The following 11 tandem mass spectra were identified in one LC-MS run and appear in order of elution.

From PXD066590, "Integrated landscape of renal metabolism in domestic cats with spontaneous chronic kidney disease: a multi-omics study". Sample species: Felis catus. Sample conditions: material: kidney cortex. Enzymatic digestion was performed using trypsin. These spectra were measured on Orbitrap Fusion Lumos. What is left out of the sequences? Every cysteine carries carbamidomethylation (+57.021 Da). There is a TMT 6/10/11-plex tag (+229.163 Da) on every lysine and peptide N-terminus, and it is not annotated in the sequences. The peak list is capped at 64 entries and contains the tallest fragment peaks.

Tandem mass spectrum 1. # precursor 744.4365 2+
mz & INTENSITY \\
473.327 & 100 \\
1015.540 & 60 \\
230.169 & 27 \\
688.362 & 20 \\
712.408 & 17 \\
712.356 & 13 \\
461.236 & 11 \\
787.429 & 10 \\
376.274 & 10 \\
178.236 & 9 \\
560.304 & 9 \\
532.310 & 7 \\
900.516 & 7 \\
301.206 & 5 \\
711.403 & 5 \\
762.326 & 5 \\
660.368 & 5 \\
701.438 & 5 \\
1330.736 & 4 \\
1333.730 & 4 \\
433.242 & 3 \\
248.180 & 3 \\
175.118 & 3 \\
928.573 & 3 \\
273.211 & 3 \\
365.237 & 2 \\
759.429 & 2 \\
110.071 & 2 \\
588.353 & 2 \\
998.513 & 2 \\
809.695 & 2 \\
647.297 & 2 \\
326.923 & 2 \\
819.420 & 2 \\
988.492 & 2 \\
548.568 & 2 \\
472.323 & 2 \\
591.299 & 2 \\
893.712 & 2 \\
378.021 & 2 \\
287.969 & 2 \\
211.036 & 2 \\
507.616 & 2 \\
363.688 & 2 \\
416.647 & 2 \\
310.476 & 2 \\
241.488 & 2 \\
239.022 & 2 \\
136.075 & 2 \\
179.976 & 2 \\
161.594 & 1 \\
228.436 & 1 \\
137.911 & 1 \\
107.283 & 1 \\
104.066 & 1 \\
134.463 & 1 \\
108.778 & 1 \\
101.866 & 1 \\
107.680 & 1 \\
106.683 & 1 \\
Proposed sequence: ACVQVLDPK [0.99]
PTMs: only the fixed ones
Calculated mass: 1486.8583 Da
Error: +0.1 ppm
Backbone bonds with an ion: 8 of 8
Neutral mass: 1486.858 Da
Marked peaks:
- y1, 376.274
- y2, 473.327
- y3, 588.353
- y4, 701.438
- b1, 301.206
- b2, 461.236
- b3, 560.304
- b4, 688.362
- b5, 787.429
- b6, 900.516
- b7, 1015.540
- b7-NH3, 998.513
- a1, 273.211
- a2, 433.242
- a3, 532.310
- a4, 660.368
- whole tag, 230.169

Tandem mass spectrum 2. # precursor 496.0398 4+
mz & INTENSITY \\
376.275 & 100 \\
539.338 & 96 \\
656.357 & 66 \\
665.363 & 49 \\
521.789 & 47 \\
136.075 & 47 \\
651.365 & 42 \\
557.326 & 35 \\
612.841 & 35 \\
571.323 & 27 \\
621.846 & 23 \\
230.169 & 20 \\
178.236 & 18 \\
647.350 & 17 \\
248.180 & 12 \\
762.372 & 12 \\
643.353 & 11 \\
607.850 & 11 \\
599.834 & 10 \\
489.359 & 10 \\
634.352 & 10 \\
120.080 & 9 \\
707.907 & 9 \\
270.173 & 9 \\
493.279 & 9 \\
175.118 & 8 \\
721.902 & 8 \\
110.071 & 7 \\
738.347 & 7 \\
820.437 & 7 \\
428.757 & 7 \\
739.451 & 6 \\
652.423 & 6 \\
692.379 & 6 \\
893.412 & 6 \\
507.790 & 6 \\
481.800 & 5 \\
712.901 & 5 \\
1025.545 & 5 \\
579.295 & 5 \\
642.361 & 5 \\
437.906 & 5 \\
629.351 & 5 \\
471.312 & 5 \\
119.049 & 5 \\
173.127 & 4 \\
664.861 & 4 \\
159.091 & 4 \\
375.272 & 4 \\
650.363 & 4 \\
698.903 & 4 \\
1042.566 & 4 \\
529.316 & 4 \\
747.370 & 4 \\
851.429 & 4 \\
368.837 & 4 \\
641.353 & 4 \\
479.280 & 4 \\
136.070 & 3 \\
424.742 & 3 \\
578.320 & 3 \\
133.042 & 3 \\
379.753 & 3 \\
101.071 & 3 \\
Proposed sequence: ELIRDEGVTSLYK [0.99]
PTMs: only the fixed ones
Calculated mass: 1980.1297 Da
Error: +0.2 ppm
Backbone bonds with an ion: 8 of 12
Neutral mass: 1980.130 Da
Marked peaks:
- y1, 376.275
- y2, 539.338
- y2++, 270.173
- y3, 652.423
- y4, 739.451
- b5++, 428.757
- b6++, 493.279
- b7, 1042.566
- b7++, 521.789
- b8++, 571.323
- b9++, 621.846
- b10++, 665.363
- b11++, 721.902
- b7-NH3, 1025.545
- b9-H2O++, 612.841
- b10-H2O++, 656.357
- b11-H2O++, 712.901
- Y immonium, 136.075
- whole tag, 230.169

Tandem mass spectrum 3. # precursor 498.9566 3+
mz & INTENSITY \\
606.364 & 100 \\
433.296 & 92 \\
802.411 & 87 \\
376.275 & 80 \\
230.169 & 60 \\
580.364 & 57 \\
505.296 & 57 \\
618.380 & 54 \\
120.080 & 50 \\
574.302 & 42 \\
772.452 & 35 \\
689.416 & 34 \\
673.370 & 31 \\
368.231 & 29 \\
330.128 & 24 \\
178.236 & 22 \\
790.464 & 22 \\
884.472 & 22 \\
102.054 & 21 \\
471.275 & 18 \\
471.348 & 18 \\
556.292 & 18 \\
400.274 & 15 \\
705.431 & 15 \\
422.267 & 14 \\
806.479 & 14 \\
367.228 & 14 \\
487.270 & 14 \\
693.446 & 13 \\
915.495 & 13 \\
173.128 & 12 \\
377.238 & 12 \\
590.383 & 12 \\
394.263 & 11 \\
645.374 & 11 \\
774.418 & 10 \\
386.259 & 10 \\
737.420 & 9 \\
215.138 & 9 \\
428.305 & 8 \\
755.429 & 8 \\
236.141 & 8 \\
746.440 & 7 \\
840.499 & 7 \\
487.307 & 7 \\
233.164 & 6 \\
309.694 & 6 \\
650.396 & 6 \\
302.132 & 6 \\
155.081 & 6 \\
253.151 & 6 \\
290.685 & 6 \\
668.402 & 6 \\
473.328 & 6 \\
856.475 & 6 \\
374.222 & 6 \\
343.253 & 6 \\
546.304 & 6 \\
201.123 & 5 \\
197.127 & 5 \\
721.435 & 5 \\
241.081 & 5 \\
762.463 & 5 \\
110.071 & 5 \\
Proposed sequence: AGESVELFGK [0.99]
PTMs: only the fixed ones
Calculated mass: 1493.8495 Da
Error: -1.0 ppm
Backbone bonds with an ion: 7 of 9
Neutral mass: 1493.848 Da
Marked peaks:
- y1, 376.275
- y2, 433.296
- y3, 580.364
- y3++, 290.685
- y4, 693.446
- b3, 487.270
- b4, 574.302
- b5, 673.370
- b6, 802.411
- b7, 915.495
- b4-H2O, 556.292
- a4, 546.304
- a5, 645.374
- a6, 774.418
- E immonium, 102.054
- F immonium, 120.080
- whole tag, 230.169
Likely co-fragmented peptide: FQIATVTEK/3 at m/z 498.97, with b2 505.296, y3 606.364, b3 618.380, b4 689.416, y4 705.431, b5 790.464, y5 806.479

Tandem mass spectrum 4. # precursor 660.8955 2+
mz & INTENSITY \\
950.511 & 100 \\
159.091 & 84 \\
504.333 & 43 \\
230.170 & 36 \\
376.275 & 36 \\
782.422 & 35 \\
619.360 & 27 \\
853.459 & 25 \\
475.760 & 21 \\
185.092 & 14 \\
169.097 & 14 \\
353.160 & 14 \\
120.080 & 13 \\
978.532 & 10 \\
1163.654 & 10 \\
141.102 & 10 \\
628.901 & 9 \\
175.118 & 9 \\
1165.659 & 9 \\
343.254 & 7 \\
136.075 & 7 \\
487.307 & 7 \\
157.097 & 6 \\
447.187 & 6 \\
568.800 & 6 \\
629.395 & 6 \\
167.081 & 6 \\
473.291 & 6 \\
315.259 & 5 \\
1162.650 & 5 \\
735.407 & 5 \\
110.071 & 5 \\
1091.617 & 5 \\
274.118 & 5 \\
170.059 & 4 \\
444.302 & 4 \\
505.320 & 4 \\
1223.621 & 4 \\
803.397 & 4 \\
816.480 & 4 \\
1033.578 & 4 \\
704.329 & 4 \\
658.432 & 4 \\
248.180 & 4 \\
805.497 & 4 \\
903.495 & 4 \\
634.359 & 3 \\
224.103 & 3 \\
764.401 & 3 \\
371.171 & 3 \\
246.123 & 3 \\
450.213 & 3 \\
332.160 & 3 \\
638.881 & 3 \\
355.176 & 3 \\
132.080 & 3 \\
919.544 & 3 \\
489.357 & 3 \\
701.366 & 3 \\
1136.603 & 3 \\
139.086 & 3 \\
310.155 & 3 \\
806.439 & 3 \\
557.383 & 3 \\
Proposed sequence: ITLTFNNLR [0.90]
PTMs: only the fixed ones
Calculated mass: 1319.7764 Da
Error: +0.0 ppm
Backbone bonds with an ion: 8 of 8
Neutral mass: 1319.776 Da
Marked peaks:
- y1, 175.118
- y6, 764.401
- y8, 978.532
- b1, 343.254
- b2, 444.302
- b3, 557.383
- b4, 658.432
- b5, 805.497
- b6, 919.544
- b7, 1033.578
- a1, 315.259
- F immonium, 120.080
- whole tag, 230.170

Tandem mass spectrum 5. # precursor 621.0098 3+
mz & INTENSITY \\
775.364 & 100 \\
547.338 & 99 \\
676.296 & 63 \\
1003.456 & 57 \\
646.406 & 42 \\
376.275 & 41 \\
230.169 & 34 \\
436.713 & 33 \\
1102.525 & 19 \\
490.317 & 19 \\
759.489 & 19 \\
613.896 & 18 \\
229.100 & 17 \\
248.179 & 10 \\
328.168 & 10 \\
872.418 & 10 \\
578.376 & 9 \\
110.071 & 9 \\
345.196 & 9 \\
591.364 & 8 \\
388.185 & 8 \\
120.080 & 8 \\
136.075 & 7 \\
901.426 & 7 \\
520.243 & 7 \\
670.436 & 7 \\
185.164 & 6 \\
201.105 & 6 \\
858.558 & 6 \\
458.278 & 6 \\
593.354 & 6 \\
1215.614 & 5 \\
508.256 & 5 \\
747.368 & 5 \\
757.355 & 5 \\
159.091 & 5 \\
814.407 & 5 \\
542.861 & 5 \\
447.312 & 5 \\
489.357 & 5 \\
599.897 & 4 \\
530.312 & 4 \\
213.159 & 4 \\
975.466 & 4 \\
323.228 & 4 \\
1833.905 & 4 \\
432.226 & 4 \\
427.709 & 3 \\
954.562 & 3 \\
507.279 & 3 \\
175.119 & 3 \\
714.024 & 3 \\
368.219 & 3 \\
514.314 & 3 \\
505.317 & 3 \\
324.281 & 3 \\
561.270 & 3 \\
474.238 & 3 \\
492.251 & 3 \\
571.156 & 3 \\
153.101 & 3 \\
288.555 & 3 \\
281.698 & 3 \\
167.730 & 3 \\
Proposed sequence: DSEDVPMVLVGNK [0.99]
PTMs: only the fixed ones
Calculated mass: 1860.0068 Da
Error: +0.4 ppm
Backbone bonds with an ion: 12 of 12
Neutral mass: 1860.008 Da
Marked peaks:
- y1, 376.275
- y2, 490.317
- y3, 547.338
- y4, 646.406
- y5, 759.489
- y6, 858.558
- b1, 345.196
- b2, 432.226
- b3, 561.270
- b4, 676.296
- b5, 775.364
- b6, 872.418
- b7, 1003.456
- b8, 1102.525
- b9, 1215.614
- y3-NH3, 530.312
- b5-H2O, 757.355
- a5, 747.368
- a7, 975.466
- int. VL-CO, 185.164
- int. PM-CO, 201.105
- int. VL, 213.159
- int. PM, 229.100
- int. VPM, 328.168
- whole tag, 230.169

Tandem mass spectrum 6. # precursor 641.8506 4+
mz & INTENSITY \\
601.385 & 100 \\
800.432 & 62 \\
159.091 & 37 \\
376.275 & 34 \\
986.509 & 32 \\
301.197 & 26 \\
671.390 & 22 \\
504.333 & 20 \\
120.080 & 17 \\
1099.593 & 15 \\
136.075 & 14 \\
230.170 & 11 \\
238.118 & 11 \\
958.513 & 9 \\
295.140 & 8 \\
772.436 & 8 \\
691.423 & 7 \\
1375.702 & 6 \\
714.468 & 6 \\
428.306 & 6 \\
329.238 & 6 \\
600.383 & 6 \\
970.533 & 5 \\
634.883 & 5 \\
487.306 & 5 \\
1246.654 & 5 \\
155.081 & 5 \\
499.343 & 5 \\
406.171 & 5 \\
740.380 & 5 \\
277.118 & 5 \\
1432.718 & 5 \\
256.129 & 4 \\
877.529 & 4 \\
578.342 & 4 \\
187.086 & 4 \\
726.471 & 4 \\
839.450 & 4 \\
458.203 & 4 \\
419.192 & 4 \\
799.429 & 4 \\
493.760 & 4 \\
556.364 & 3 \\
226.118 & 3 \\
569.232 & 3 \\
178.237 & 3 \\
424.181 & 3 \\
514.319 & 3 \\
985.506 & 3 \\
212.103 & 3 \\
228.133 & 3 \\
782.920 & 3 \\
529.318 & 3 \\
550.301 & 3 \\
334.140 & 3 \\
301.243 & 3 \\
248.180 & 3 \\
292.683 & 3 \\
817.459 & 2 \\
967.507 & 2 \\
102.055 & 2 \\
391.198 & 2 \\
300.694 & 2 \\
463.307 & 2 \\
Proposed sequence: VVAGDEWLFEGPGTYIPQK [0.99]
PTMs: only the fixed ones
Calculated mass: 2563.3728 Da
Error: +0.2 ppm
Backbone bonds with an ion: 16 of 18
Neutral mass: 2563.373 Da
Marked peaks:
- y1, 376.275
- y2, 504.333
- y3, 601.385
- y3++, 301.197
- y4, 714.468
- y5, 877.529
- b1, 329.238
- b2, 428.306
- b3, 499.343
- b4, 556.364
- b5, 671.390
- b6, 800.432
- b7, 986.509
- b8, 1099.593
- b9, 1246.654
- b10, 1375.702
- b11, 1432.718
- y2-NH3, 487.306
- y3-NH3++, 292.683
- a1, 301.243
- a6, 772.436
- a7, 958.513
- int. GP, 155.081
- int. GPG, 212.103
- int. PQ, 226.118
- int. VAG, 228.133
- int. PGT-H2O, 238.118
- int. PGT, 256.129
- int. FE, 277.118
- int. FEG, 334.140
- int. PGTY, 419.192
- E immonium, 102.055
- F immonium, 120.080
- Y immonium, 136.075
- W immonium, 159.091
- whole tag, 230.170

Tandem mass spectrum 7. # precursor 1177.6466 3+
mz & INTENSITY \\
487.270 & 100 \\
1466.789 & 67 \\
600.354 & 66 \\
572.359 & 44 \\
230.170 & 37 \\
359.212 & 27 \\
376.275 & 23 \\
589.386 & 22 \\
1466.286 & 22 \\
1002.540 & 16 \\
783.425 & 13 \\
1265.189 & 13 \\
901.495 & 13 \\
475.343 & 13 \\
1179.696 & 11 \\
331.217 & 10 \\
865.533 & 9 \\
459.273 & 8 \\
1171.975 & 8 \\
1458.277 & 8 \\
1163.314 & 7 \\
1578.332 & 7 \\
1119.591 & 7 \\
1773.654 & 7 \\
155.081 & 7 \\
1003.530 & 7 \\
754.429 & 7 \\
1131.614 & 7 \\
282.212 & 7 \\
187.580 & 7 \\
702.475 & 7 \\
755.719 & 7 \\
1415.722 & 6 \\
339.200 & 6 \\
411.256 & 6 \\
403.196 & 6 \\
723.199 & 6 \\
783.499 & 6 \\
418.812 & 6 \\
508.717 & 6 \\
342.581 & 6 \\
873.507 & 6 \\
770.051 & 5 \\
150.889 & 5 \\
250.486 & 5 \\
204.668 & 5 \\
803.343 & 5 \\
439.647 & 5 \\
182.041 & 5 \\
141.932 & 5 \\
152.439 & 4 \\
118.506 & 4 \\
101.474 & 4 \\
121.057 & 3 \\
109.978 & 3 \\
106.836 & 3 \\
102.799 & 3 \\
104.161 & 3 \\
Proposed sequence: EQIPGFTPGLAILQVGDRDDSNLYINVK [0.99]
PTMs: only the fixed ones
Calculated mass: 3529.9186 Da
Error: -0.2 ppm
Backbone bonds with an ion: 14 of 27
Neutral mass: 3529.918 Da
Marked peaks:
- y1, 376.275
- y2, 475.343
- y3, 589.386
- y4, 702.475
- y5, 865.533
- y8, 1179.696
- y11++, 783.425
- y18++, 1131.614
- y21++, 1265.189
- y25++, 1466.286
- b1, 359.212
- b2, 487.270
- b3, 600.354
- b5, 754.429
- b6, 901.495
- b7, 1002.540
- b27++, 1578.332
- a1, 331.217
- a2, 459.273
- a3, 572.359
- a6, 873.507
- p-NH3+++, 1171.975
- int. PG, 155.081
- int. QIP, 339.200
- int. PGFT, 403.196
- whole tag, 230.170
- y25++ iso1, 1466.789

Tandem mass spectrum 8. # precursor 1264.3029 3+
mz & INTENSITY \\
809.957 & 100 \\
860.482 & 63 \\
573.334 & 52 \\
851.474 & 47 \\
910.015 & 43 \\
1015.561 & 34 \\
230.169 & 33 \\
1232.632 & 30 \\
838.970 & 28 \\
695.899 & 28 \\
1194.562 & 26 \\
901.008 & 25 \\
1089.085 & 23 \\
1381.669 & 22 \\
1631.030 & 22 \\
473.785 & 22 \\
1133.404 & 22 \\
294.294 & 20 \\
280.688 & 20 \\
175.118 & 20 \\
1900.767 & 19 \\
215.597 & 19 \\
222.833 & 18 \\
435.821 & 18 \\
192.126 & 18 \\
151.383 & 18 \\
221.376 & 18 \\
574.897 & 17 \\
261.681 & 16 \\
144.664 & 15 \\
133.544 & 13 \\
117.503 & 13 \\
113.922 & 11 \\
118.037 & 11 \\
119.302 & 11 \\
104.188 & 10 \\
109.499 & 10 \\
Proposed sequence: TEEKPIFSLDTVASAESM[+15.9949]SVYDDIDADVLR [0.90]
PTMs: oxidation on M18
Calculated mass: 3789.8912 Da
Error: -1.1 ppm
Backbone bonds with an ion: 9 of 29
Neutral mass: 3789.887 Da
Marked peaks:
- y1, 175.118
- y5, 573.334
- y10, 1194.562
- b4++, 473.785
- b8++, 695.899
- b10++, 809.957
- b11++, 860.482
- b12++, 910.015
- b16++, 1089.085
- b11-H2O++, 851.474
- b12-H2O++, 901.008
- b15-H2O++, 1015.561
- whole tag, 230.169

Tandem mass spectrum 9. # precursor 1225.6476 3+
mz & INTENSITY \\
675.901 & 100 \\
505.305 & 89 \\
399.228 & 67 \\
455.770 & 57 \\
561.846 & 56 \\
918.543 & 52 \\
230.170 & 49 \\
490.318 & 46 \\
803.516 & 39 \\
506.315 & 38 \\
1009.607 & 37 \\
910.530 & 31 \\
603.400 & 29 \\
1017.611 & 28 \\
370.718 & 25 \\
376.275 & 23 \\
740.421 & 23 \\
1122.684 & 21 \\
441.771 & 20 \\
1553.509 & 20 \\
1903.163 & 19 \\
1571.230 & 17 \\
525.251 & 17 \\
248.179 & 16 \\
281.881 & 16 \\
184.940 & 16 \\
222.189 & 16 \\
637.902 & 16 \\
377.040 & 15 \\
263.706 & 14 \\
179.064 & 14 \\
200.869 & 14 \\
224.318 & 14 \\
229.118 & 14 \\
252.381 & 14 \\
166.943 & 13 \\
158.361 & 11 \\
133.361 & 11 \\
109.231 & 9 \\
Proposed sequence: IYPHGLVLLDLQSYDGDSQGQEVDSLLNK [0.90]
PTMs: only the fixed ones
Calculated mass: 3673.9245 Da
Error: -1.0 ppm
Backbone bonds with an ion: 13 of 28
Neutral mass: 3673.921 Da
Marked peaks:
- y1, 376.275
- y2, 490.318
- y3, 603.400
- y5, 803.516
- y6, 918.543
- y7, 1017.611
- b2, 506.315
- b4, 740.421
- b4++, 370.718
- b5++, 399.228
- b6, 910.530
- b6++, 455.770
- b7, 1009.607
- b7++, 505.305
- b8, 1122.684
- b8++, 561.846
- b10++, 675.901
- int. LD, 229.118
- whole tag, 230.170

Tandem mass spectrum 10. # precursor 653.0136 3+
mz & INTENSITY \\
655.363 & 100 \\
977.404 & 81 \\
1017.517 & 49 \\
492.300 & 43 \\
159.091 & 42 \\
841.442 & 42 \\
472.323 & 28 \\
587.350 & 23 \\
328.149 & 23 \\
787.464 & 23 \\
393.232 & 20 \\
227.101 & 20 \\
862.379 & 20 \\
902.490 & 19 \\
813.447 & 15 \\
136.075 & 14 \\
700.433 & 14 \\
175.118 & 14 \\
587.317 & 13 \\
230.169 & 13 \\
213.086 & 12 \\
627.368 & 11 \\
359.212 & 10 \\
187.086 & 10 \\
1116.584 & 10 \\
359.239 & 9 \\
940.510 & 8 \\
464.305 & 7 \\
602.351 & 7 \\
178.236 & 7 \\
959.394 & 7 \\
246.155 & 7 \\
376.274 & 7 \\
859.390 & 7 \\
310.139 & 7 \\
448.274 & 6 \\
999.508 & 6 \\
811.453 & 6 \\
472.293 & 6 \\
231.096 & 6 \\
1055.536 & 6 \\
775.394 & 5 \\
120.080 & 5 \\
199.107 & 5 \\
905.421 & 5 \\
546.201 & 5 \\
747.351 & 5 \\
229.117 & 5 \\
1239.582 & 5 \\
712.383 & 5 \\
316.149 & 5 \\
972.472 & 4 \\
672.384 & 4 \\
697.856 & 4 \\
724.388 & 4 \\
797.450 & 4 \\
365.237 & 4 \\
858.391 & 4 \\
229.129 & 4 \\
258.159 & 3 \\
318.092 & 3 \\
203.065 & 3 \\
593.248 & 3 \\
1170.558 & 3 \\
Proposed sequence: YVYWVDDSLDIIAR [0.99]
PTMs: only the fixed ones
Calculated mass: 1956.0196 Da
Error: -0.3 ppm
Backbone bonds with an ion: 13 of 13
Neutral mass: 1956.019 Da
Marked peaks:
- y1, 175.118
- y2, 246.155
- y3, 359.239
- y4, 472.323
- y5, 587.350
- y6, 700.433
- y7, 787.464
- y8, 902.490
- y9, 1017.517
- y10, 1116.584
- b1, 393.232
- b2, 492.300
- b3, 655.363
- b4, 841.442
- b5, 940.510
- b6, 1055.536
- b7, 1170.558
- y2-NH3, 229.129
- y9-H2O, 999.508
- b8-H2O, 1239.582
- a1, 365.237
- a2, 464.305
- a3, 627.368
- a4, 813.447
- int. DS, 203.065
- int. LD, 229.117
- int. DSL, 316.149
- int. DDS, 318.092
- Y immonium, 136.075
- W immonium, 159.091
- whole tag, 230.169

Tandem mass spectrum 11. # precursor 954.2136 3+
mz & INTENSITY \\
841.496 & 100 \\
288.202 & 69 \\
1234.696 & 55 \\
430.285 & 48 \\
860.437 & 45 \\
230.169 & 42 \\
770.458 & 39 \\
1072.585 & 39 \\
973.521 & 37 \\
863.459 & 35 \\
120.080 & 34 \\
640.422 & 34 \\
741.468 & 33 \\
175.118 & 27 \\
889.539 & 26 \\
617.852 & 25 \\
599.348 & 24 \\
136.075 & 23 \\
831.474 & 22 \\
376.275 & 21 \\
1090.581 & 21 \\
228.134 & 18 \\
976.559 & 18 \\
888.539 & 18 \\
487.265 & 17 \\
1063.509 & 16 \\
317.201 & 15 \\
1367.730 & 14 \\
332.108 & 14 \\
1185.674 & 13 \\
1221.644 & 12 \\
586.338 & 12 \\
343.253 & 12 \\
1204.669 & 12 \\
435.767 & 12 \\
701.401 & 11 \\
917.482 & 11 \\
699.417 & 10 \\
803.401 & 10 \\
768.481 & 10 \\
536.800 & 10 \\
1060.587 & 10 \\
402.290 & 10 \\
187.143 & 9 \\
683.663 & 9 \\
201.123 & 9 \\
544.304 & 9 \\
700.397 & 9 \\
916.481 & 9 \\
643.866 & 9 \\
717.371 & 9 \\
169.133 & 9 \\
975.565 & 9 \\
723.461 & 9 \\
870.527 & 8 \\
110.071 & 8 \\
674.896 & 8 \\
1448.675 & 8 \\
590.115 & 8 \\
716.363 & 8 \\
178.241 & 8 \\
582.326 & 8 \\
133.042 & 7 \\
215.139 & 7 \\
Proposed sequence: ICELDLVITLNIPFETLKDR [0.90]
PTMs: only the fixed ones
Calculated mass: 2859.6185 Da
Error: +0.1 ppm
Backbone bonds with an ion: 7 of 19
Neutral mass: 2859.619 Da
Marked peaks:
- y1, 175.118
- y8, 1234.696
- y8++, 617.852
- b1, 343.253
- b5, 860.437
- b6, 973.521
- b7, 1072.585
- b8, 1185.674
- F immonium, 120.080
- C(cam) immonium, 133.042
- whole tag, 230.169